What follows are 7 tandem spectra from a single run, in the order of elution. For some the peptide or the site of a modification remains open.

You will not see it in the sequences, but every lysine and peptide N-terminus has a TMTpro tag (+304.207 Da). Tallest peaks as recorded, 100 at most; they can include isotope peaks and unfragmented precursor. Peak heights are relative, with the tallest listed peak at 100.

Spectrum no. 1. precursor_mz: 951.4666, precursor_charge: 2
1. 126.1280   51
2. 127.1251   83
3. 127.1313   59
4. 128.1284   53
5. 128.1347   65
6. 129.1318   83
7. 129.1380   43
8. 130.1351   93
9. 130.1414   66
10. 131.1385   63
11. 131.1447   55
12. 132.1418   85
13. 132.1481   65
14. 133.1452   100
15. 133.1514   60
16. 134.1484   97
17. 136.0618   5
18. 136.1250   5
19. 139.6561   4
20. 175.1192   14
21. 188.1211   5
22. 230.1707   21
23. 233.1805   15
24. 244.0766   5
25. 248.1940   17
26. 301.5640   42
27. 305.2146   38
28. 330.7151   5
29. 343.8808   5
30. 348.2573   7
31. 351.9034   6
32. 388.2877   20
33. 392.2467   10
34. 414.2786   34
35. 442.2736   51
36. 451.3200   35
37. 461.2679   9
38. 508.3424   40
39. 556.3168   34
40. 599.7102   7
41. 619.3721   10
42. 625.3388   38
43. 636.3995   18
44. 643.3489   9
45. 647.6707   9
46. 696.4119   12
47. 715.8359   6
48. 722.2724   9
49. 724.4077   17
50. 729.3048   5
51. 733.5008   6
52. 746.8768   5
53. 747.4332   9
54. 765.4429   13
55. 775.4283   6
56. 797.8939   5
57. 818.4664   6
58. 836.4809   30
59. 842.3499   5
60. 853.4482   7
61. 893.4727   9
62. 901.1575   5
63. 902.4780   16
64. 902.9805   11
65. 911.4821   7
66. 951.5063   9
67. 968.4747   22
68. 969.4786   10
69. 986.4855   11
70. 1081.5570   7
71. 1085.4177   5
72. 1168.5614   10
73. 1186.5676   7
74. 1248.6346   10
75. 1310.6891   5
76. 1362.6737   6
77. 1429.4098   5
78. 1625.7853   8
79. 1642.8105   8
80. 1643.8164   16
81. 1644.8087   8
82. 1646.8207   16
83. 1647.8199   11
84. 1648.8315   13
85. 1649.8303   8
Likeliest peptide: HNS[Phospho]VEDAEQGK
Conf.: high, 99%
Mass error: +0.5 ppm; Cleavages seen: 7 of 10; Protein match: BTB/POZ domain-containing protein KCTD4 (Kctd4, Q9D7X1)
Assignments: y1 451.3200, y2 508.3424, y3 636.3995, y4 765.4429, y5 836.4809, b1 442.2736, b2 556.3168, y3-NH3 619.3721, y4-H2O 747.4332, y5-H2O 818.4664, y9-H3PO4 1248.6346, y10-H3PO4 1362.6737, b3-H3PO4 625.3388, b4-H3PO4 724.4077, b5-H3PO4 853.4482, b6-H3PO4 968.4747, b8-H3PO4 1168.5614, a1 414.2786, precursor-H3PO4++ 902.4780, whole tag 305.2146, reporter 126.1280, reporter 127.1251, reporter 127.1313, reporter 128.1284, reporter 128.1347, reporter 129.1318, reporter 129.1380, reporter 130.1351, reporter 130.1414, reporter 131.1385, reporter 131.1447, reporter 132.1418, reporter 132.1481, reporter 133.1452, reporter 133.1514, reporter 134.1484, precursor-H3PO4++ M+1 902.9805, b6-H3PO4 M+1 969.4786

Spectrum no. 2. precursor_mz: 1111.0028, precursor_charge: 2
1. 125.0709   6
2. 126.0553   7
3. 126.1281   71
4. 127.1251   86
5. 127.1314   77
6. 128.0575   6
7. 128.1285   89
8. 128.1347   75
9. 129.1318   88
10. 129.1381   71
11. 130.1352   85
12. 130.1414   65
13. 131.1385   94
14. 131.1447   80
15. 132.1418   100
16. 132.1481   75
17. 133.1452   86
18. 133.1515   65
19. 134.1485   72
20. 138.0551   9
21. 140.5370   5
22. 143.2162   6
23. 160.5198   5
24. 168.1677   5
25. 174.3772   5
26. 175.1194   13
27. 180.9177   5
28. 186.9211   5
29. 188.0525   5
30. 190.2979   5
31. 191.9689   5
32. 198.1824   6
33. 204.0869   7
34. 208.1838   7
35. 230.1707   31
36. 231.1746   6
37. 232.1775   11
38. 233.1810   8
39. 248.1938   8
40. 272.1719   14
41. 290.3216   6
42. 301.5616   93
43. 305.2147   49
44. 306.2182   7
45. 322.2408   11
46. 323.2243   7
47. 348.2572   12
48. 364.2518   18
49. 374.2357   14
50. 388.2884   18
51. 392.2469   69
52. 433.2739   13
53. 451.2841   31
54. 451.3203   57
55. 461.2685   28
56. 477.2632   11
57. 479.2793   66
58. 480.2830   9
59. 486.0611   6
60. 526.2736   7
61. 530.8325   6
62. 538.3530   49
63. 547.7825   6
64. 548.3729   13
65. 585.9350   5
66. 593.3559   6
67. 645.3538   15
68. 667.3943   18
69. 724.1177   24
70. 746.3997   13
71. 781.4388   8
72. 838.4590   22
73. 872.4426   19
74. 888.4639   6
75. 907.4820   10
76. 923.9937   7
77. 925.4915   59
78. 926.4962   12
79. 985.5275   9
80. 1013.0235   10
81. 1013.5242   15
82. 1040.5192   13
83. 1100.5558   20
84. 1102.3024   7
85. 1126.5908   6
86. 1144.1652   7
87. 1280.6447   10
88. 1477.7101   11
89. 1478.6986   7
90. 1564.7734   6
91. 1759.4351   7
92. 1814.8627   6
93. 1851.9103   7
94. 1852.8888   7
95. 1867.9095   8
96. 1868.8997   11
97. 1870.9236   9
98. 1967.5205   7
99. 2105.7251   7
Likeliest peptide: SSPS[Phospho]TGS[Phospho]LDSGNESK
Conf.: low, 55%
Competing matches: SSPST[Phospho]GS[Phospho]LDSGNESK [very low, 30%]; SS[Phospho]PSTGS[Phospho]LDSGNESK [very low, 10%]
Positional isomers that this scan does not fully resolve.
Protein match: Arf-GAP with coiled-coil, ANK repeat and PH domain-containing protein 2 (Acap2, Q6ZQK5)
Assignments for the first candidate: y1 451.3203, y2 538.3530, y3 667.3943, y4 781.4388, y5 838.4590, y6 925.4915, y7 1040.5192, b1 392.2469, b2 479.2793, y6-H2O 907.4820, b2-H2O 461.2685, b4-H3PO4 645.3538, b5-H3PO4 746.3997, a1 364.2518, a2 451.2841, whole tag 305.2147, reporter 126.1281, reporter 127.1251, reporter 127.1314, reporter 128.1285, reporter 128.1347, reporter 129.1318, reporter 129.1381, reporter 130.1352, reporter 130.1414, reporter 131.1385, reporter 131.1447, reporter 132.1418, reporter 132.1481, reporter 133.1452, reporter 133.1515, reporter 134.1485, whole tag M+1 306.2182, b2 M+1 480.2830, y6 M+1 926.4962

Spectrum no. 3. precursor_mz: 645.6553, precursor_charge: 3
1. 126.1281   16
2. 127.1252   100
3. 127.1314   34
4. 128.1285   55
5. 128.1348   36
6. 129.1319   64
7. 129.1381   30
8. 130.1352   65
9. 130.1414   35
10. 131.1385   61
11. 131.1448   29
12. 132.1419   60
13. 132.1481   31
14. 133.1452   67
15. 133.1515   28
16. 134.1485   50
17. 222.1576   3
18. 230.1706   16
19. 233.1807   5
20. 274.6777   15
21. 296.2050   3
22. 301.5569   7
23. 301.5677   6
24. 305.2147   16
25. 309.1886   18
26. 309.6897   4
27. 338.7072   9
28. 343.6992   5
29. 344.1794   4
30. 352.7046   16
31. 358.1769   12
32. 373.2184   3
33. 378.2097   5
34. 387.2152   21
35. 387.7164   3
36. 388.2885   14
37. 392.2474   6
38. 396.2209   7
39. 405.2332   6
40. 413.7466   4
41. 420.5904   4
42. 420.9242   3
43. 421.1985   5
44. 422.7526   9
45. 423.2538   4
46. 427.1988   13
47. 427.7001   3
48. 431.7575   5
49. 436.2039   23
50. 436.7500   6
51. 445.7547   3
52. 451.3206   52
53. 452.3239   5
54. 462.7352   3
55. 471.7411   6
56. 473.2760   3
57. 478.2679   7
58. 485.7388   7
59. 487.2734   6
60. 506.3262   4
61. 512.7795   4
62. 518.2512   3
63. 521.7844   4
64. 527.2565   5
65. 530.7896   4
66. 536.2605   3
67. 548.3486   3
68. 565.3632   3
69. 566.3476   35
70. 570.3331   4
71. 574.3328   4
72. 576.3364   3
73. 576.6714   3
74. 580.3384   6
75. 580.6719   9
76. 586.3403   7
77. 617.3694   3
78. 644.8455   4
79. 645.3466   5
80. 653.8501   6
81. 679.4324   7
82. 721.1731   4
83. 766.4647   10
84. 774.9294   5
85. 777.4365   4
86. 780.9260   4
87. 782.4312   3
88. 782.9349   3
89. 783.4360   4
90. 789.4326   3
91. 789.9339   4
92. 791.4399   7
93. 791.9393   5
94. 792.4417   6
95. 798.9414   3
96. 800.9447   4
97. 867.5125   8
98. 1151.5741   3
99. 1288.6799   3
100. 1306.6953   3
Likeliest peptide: SRS[Phospho]SS[Phospho]VTSIDK
Conf.: fairly high, 95%
Mass error: +1.7 ppm; Cleavages seen: 8 of 10; Protein match: Syntaxin-binding protein 5 (Stxbp5, Q8K400)
Assignments: y1 451.3206, y2 566.3476, y3 679.4324, y4 766.4647, y5 867.5125, b1 392.2474, b2 548.3486, b2++ 274.6777, b3++ 358.1769, b3-H3PO4 617.3694, b3-H3PO4++ 309.1886, b4-H3PO4++ 352.7046, b5-H3PO4++ 436.2039, b6-H3PO4++ 485.7388, b7-H3PO4++ 536.2605, whole tag 305.2147, reporter 126.1281, reporter 127.1252, reporter 127.1314, reporter 128.1285, reporter 128.1348, reporter 129.1319, reporter 129.1381, reporter 130.1352, reporter 130.1414, reporter 131.1385, reporter 131.1448, reporter 132.1419, reporter 132.1481, reporter 133.1452, reporter 133.1515, reporter 134.1485, b3-H3PO4++ M+1 309.6897, y1 M+1 452.3239

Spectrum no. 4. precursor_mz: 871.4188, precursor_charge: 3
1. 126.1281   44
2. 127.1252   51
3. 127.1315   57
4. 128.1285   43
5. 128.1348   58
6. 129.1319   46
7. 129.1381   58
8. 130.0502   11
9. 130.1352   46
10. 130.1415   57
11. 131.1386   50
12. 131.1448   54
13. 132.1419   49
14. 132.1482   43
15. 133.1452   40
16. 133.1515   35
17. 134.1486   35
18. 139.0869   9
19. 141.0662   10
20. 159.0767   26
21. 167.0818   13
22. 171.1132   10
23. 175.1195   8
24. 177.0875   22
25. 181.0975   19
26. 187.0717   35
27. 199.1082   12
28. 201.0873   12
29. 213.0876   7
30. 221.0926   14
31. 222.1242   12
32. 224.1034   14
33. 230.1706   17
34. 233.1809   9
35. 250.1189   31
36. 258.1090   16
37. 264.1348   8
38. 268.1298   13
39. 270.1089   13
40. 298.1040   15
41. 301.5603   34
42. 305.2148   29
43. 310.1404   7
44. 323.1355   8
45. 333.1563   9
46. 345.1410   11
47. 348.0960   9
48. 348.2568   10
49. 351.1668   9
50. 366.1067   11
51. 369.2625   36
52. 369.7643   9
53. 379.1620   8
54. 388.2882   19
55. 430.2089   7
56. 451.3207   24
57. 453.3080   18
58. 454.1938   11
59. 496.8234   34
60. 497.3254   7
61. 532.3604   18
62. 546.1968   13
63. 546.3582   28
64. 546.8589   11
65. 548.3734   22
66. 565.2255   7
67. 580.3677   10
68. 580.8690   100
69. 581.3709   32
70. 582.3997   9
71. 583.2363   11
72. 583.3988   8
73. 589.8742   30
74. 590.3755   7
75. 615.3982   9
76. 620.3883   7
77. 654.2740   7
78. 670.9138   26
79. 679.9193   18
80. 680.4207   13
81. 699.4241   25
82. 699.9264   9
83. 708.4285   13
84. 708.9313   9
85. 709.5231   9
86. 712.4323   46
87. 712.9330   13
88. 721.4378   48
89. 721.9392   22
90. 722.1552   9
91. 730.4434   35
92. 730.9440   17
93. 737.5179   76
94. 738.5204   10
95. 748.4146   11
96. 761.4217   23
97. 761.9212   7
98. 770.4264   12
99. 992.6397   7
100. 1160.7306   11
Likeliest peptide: KPASVS[Phospho]PTTPTS[Phospho]PTEGEAS
Conf.: low, 55%
Competing matches: KPASVSPTT[Phospho]PTS[Phospho]PTEGEAS [very low, 15%]; KPASVS[Phospho]PTT[Phospho]PTSPTEGEAS [very low, 15%]; KPASVS[Phospho]PTTPT[Phospho]SPTEGEAS [very low, 10%]
Positional isomers that this scan does not fully resolve.
Protein match: Cytoplasmic dynein 1 light intermediate chain 1 (Dync1li1, Q8R1Q8)
Assignments for the first candidate: y2 177.0875, b1 737.5179, b1++ 369.2625, b3++ 453.3080, b4 992.6397, b4++ 496.8234, b5++ 546.3582, y2-H2O 159.0767, y4-H2O 345.1410, b6-H3PO4 1160.7306, b6-H3PO4++ 580.8690, b8-H3PO4++ 679.9193, b9-H3PO4++ 730.4434, b9-H2O++ 770.4264, a1 709.5231, int GEA 258.1090, int S[Phospho]PT-H2O 348.0960, int S[Phospho]PT 366.1067, whole tag 305.2148, reporter 126.1281, reporter 127.1252, reporter 127.1315, reporter 128.1285, reporter 128.1348, reporter 129.1319, reporter 129.1381, reporter 130.1352, reporter 130.1415, reporter 131.1386, reporter 131.1448, reporter 132.1419, reporter 132.1482, reporter 133.1452, reporter 133.1515, reporter 134.1486, b1++ M+1 369.7643, b4++ M+1 497.3254, b5++ M+1 546.8589, b6-H3PO4++ M+1 581.3709, b8-H3PO4++ M+1 680.4207, b9-H3PO4++ M+1 730.9440, b1 M+1 738.5204

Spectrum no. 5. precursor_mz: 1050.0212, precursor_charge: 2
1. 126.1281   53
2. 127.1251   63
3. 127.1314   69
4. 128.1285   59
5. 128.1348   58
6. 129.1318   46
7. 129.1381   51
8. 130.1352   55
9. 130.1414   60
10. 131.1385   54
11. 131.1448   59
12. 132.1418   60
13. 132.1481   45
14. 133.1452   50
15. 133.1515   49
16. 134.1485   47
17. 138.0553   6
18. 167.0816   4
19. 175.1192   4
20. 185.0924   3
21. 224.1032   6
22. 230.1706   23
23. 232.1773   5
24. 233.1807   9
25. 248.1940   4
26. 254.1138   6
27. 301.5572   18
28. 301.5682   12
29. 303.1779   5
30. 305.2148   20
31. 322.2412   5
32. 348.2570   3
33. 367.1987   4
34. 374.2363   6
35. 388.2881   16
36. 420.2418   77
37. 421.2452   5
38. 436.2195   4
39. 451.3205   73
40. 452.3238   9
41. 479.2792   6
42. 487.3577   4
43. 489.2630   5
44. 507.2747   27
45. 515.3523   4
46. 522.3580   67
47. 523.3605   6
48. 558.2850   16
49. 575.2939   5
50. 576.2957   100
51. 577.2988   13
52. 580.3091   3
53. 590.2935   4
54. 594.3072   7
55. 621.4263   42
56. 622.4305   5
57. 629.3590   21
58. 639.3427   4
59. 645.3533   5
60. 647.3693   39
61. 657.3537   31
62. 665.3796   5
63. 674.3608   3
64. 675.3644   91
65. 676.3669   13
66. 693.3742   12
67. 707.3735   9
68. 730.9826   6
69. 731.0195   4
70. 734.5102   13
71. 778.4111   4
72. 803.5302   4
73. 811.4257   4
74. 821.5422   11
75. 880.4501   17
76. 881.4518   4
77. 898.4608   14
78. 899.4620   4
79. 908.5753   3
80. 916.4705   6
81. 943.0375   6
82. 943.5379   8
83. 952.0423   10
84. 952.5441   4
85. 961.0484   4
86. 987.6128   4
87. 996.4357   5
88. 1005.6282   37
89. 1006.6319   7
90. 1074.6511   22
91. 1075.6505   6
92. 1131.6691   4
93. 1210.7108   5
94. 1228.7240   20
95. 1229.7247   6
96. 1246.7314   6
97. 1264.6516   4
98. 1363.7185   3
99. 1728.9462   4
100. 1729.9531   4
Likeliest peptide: DSS[Phospho]VPGS[Phospho]PSSIVAK
Conf.: high, 98%
Mass error: +1.6 ppm; Cleavages seen: 9 of 13; Protein match: Dematin (Dmtn, Q9WV69)
Assignments: y1 451.3205, y2 522.3580, y3 621.4263, y4 734.5102, y5 821.5422, y6 908.5753, y7 1005.6282, b1 420.2418, b2 507.2747, y5-H2O 803.5302, y7-H2O 987.6128, y8-H3PO4 1074.6511, y9-H3PO4 1131.6691, y10-H3PO4 1228.7240, b2-H2O 489.2630, b3-H3PO4 576.2957, b4-H3PO4 675.3644, b7-H3PO4 996.4357, a2 479.2792, int PS-H2O 167.0816, int PS 185.0924, whole tag 305.2148, reporter 126.1281, reporter 127.1251, reporter 127.1314, reporter 128.1285, reporter 128.1348, reporter 129.1318, reporter 129.1381, reporter 130.1352, reporter 130.1414, reporter 131.1385, reporter 131.1448, reporter 132.1418, reporter 132.1481, reporter 133.1452, reporter 133.1515, reporter 134.1485, b1 M+1 421.2452, y1 M+1 452.3238, y2 M+1 523.3605, b3-H3PO4 M+1 577.2988, y3 M+1 622.4305, b4-H3PO4 M+1 676.3669, y7 M+1 1006.6319, y8-H3PO4 M+1 1075.6505, y10-H3PO4 M+1 1229.7247

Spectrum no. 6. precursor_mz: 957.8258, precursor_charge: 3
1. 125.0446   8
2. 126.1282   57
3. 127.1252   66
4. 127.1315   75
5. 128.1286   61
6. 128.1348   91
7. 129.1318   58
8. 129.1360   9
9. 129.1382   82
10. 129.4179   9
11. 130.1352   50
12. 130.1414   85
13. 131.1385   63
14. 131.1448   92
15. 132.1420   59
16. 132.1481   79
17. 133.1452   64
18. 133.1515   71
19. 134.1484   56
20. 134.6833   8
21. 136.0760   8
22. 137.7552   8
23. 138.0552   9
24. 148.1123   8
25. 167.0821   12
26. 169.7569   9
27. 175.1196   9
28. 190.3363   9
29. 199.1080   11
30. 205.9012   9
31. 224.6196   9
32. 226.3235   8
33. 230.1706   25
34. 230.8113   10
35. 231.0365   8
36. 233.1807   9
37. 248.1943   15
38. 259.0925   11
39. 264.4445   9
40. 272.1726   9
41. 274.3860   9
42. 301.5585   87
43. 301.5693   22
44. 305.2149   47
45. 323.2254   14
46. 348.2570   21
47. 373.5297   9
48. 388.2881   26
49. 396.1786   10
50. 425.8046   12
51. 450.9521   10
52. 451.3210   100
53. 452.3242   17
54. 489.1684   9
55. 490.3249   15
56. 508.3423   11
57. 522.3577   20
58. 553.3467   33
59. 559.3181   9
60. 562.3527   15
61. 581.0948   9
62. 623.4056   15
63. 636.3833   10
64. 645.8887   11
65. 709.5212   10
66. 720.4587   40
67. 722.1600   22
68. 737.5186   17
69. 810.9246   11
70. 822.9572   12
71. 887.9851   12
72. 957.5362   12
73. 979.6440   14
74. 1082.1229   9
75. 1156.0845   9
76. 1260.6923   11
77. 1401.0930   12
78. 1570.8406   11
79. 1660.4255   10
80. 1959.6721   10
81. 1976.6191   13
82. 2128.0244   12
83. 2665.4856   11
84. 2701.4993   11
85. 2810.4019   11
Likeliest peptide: KLEGS[Phospho]PSPEEELS[Phospho]PTAK
Conf.: medium, 75%
Competing matches: KLEGSPS[Phospho]PEEELS[Phospho]PTAK [very low, 15%]; KLEGS[Phospho]PS[Phospho]PEEELSPTAK [very low, 5%]
Positional isomers that this scan does not fully resolve.
Assignments for the first candidate: y1 451.3210, y2 522.3577, y3 623.4056, y4 720.4587, b1 737.5186, b2++ 425.8046, b3 979.6440, b3++ 490.3249, y12-H3PO4 1570.8406, b5-H3PO4++ 553.3467, b10-H3PO4++ 822.9572, a1 709.5212, whole tag 305.2149, reporter 126.1282, reporter 127.1252, reporter 127.1315, reporter 128.1286, reporter 128.1348, reporter 129.1318, reporter 129.1360, reporter 129.1382, reporter 130.1352, reporter 130.1414, reporter 131.1385, reporter 131.1448, reporter 132.1420, reporter 132.1481, reporter 133.1452, reporter 133.1515, reporter 134.1484, y1 M+1 452.3242

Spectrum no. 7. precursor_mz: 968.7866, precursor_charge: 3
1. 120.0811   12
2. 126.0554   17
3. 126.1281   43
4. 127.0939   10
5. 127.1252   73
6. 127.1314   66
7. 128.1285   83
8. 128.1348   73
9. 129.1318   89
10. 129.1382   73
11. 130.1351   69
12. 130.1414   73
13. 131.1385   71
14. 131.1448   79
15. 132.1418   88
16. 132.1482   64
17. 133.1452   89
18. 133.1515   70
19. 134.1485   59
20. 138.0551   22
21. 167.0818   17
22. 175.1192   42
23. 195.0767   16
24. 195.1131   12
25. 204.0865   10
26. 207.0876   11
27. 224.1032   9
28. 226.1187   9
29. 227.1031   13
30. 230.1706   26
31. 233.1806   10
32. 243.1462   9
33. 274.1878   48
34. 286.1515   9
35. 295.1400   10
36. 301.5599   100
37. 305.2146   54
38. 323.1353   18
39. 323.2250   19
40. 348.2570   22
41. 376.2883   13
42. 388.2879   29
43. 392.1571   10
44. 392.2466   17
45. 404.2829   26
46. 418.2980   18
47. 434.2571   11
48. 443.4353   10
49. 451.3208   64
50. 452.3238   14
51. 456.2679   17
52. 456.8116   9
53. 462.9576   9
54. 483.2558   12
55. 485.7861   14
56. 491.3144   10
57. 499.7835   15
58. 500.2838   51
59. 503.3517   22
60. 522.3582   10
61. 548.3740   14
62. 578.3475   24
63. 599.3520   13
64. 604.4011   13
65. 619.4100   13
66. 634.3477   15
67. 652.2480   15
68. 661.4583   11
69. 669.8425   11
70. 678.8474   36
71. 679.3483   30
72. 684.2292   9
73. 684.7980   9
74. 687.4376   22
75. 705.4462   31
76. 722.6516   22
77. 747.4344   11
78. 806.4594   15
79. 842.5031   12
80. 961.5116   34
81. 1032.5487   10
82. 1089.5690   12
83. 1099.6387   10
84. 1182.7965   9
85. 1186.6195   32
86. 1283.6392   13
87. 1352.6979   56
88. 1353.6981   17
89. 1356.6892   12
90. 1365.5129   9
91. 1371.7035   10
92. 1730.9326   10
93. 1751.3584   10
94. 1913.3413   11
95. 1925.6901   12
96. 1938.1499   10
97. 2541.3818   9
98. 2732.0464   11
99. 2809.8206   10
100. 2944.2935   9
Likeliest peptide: VVTTHS[Phospho]SGWDPS[Phospho]PGASFQVPEVR
Conf.: fairly high, 95%
Mass error: +5.6 ppm; Cleavages seen: 13 of 22; Protein match: MAP6 domain-containing protein 1 (Map6d1, Q14BB9)
Assignments: y1 175.1192, y2 274.1878, y4 500.2838, y5 599.3520, y8 961.5116, y9 1032.5487, y10 1089.5690, y11 1186.6195, b1 404.2829, b2 503.3517, b3 604.4011, b4 705.4462, b5 842.5031, y4-NH3 483.2558, y13-H3PO4 1352.6979, b4-H2O 687.4376, b6-H3PO4++ 456.2679, b7-H3PO4++ 499.7835, b10-H3PO4 1356.6892, b10-H3PO4++ 678.8474, a1 376.2883, int PGA 226.1187, immonium F 120.0811, whole tag 305.2146, reporter 126.1281, reporter 127.1252, reporter 127.1314, reporter 128.1285, reporter 128.1348, reporter 129.1318, reporter 129.1382, reporter 130.1351, reporter 130.1414, reporter 131.1385, reporter 131.1448, reporter 132.1418, reporter 132.1482, reporter 133.1452, reporter 133.1515, reporter 134.1485, b10-H3PO4++ M+1 679.3483, y13-H3PO4 M+1 1353.6981

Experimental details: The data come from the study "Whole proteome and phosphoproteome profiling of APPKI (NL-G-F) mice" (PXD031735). The sample was taken from Mus musculus. Conditions of this sample: material: brain. The proteins were cleaved with trypsin. The spectra come from Q Exactive HF, and fragmentation was by HCD.